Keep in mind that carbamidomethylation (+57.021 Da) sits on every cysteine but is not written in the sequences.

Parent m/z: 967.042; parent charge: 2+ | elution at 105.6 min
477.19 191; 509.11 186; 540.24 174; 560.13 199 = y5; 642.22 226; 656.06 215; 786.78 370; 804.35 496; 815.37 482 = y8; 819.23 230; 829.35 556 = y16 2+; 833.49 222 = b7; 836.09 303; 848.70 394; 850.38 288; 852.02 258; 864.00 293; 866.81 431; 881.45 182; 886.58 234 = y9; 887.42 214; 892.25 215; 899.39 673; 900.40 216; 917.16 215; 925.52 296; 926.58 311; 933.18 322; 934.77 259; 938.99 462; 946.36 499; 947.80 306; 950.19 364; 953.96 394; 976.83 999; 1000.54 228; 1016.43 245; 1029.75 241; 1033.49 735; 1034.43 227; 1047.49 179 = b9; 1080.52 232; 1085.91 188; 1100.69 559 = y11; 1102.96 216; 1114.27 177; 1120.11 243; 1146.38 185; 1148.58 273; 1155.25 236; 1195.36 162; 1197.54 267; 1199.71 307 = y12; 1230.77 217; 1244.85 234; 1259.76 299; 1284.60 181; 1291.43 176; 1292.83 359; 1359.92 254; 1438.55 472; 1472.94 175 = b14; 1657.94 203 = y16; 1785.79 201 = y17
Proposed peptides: {"FQPVYVVDVAAAIVNSLK": 0.90}
PTMs: none
Calculated monoisotopic mass: 1932.0720 Da
Backbone bonds with an ion: 8 of 17
Observed mass: 1932.069 Da
Order taken from the database: P3-V6, D8-V9, A11-I13, N15-K18

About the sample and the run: Proteolysis: trypsin. How were the ions fragmented? By CID. Low-resolution MS/MS; allow 0.5 m/z on fragment masses.